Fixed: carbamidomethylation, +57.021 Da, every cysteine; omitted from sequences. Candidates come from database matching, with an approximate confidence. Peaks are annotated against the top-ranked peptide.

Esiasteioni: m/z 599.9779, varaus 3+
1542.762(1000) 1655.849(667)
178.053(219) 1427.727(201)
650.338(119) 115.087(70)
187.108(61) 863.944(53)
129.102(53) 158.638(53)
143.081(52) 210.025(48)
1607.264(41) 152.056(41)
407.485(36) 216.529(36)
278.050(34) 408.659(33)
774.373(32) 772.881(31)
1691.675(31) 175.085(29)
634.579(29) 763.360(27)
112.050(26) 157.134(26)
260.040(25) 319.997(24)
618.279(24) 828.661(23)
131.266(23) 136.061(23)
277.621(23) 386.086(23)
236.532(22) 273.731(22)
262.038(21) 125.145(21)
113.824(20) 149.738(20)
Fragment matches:
y5 618.28
y7 +GV 774.37
y12++ 650.34
y13 +Q 1427.73
y14 +D 1542.76
y15 +I 1655.85
y16++ +A 863.94
b2 +AA 143.08
y14-NH3++ 763.36
a2 115.09
Rank 1: AAIDQQLRGAGVEEQGR
Certainty: 90%
Also possible: none
Modified residues: none
Molecular formula: C73H124N26O27
Calculated mass: 1796.9129 Da
Precursor mass error: -0.6 ppm
Matched intensity: 67%
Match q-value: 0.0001
From protein: Inner membrane protein YebE (yebE, P33218)
Protein's organism: Escherichia coli
Measured neutral mass: 1796.912 Da
Order taken from the database: Q6-A10, G11-V12, E13-R17

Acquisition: Sampled organism(s): Escherichia coli. Sample details: strain: chi1488 (minicell-producing); material: minicells (cell poles); extract: anti-GFP pull-down of MS2-GFP-bound RNA, on-bead tryptic digest. For digestion, trypsin was used. The mass spectrometer was Q Exactive Plus. Fragments with a clear isotope pattern were recalculated as singly charged ions.